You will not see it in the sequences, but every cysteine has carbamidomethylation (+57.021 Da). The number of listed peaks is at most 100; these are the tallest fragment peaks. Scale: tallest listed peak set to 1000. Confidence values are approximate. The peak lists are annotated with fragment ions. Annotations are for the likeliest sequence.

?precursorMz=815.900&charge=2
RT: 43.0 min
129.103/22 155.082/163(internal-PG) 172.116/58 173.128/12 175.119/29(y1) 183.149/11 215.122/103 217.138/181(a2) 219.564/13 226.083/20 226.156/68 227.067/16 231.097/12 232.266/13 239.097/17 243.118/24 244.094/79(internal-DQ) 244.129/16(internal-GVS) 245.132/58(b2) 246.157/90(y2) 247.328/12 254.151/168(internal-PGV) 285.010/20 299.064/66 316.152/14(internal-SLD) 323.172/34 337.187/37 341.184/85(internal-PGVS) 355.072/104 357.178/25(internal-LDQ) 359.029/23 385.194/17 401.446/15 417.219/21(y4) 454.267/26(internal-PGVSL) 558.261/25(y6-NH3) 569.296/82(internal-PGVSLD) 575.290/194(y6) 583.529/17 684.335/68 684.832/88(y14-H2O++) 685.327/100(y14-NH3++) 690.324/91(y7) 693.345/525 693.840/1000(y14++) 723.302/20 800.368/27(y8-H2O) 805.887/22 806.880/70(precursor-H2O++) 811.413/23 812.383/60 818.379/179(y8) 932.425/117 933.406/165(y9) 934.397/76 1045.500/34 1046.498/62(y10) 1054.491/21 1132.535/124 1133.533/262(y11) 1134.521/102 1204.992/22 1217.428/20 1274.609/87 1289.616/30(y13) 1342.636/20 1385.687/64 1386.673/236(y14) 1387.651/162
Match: MIPGVSLDQN[Deamidated]GTGNAR [very strong]
Modified residues: deamidation on N10; Elemental formula: C66H111N21O25S; Theoretical neutral mass: 1629.7781 Da; Explained intensity: 61%; From protein: MAP7 domain-containing protein 2 (MAP7D2, Q96T17); Neutral mass: 1629.785 Da; Stretches of unproven order: M1-I2, G4-V5, G11-T12, G13-N14

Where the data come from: Sample from Homo sapiens. Peptide fragmentation: HCD.